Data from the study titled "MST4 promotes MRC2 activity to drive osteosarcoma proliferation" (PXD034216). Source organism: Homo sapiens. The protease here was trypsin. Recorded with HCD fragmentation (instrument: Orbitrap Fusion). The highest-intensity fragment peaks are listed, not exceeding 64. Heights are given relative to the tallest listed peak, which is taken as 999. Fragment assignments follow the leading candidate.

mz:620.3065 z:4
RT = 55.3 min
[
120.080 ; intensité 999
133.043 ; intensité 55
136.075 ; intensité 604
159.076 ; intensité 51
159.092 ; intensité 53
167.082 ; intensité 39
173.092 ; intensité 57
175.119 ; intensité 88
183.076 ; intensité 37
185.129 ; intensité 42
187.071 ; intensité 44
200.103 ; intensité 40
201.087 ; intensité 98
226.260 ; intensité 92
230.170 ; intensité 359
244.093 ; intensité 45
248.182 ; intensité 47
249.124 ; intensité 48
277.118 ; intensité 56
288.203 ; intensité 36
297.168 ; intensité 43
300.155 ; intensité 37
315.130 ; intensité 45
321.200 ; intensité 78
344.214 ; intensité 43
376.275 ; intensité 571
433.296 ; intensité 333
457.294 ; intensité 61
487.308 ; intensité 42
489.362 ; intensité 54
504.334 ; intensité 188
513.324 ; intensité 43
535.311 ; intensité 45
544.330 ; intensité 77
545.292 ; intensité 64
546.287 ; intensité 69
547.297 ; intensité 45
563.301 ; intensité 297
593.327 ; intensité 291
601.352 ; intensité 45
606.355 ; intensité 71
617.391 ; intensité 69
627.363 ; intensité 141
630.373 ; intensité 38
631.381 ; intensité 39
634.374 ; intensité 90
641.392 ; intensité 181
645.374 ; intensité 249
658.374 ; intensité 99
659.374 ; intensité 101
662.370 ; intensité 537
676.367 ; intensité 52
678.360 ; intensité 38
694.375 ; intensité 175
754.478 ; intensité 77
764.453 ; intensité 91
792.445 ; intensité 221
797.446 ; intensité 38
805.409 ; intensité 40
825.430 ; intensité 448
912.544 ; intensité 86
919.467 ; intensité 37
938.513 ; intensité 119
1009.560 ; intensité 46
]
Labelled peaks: imm. F 120.080 | imm. C(cam) 133.043 | imm. Y 136.075 | internal-SA 159.076 | internal-AE-CO 173.092 | internal-AE-H2O 183.076 | internal-LA 185.129 | internal-AD 187.071 | internal-AE 201.087 | cleaved tag 230.170 | internal-FE-CO 249.124 | internal-FE 277.118 | y3 2+ 297.168 | y1 376.275 | y2 433.296 | a3 535.311 | b3-H2O 545.292 | b3 563.301 | y3 593.327 | a4 634.374 | b4 662.370 | y4-H2O 676.367 | y4 694.375 | y5-NH3 805.409 | b5 825.430 | b6 938.513 | b7 1009.560
Plausible peptides:
1. (tmt)-GFEVYLAEMSADNQTC(cam)GK(tmt), 0.99
Modifications: a TMT 6/10/11-plex tag on the N-terminus, carbamidomethylation on C16 and a TMT 6/10/11-plex tag on K18; Chemical formula: C101[13C]8H170N24[15N]2O35S2; Theoretical neutral mass: 2477.1972 Da; Precursor mass error: -0.1 ppm; Protein: YLP motif-containing protein 1 (YLPM1, P49750); Residues: 1952-1969; Protein's organism: Homo sapiens; Stretches of unproven order: G1-E3, E8-Q14